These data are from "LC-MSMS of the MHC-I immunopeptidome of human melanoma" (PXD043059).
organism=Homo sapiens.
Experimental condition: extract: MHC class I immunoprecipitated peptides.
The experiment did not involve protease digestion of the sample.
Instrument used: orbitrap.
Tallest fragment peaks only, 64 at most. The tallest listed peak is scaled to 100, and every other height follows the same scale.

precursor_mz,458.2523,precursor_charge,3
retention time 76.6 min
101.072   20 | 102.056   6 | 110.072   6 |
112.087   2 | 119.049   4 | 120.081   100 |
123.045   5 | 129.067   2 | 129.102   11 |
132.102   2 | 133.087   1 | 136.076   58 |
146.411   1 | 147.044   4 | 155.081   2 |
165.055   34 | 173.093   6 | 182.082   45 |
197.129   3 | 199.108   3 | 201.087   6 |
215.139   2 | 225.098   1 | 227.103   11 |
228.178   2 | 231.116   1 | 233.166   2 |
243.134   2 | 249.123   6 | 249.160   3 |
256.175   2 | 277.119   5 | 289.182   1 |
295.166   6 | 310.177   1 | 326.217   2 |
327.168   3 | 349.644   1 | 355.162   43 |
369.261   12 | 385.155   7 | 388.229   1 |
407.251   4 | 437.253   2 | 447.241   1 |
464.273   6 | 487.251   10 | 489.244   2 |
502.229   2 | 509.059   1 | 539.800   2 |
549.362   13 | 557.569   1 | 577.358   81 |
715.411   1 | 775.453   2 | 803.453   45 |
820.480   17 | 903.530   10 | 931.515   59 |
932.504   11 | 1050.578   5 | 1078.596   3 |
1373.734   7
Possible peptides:
  RLHGLPEQFLY, 99%
PTMs: none | Theoretical neutral mass: 1371.7299 Da | Precursor mass error: +3.7 ppm | Intensity explained: 71% | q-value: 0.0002 | Protein match: DNA topoisomerase 2-beta (TOP2B, Q02880) | Measured neutral mass: 1371.735 Da | Residues the ladder does not order: R1-H3, P6-E7
Matched peaks: imm. Q (101.072); imm. E (102.056); imm. H (110.072); imm. R-NH3 (112.087); imm. F (120.081); imm. Y (136.076); y1 (182.082); int PE-CO (199.108); int PE (227.103); b5++ (289.182); y2 (295.166); int PEQ (355.162); b3 (407.251); b4 (464.273); int PEQF (502.229); b9++ (539.800); a5 (549.362); b5 (577.358); b7 (803.453); b8 (931.515)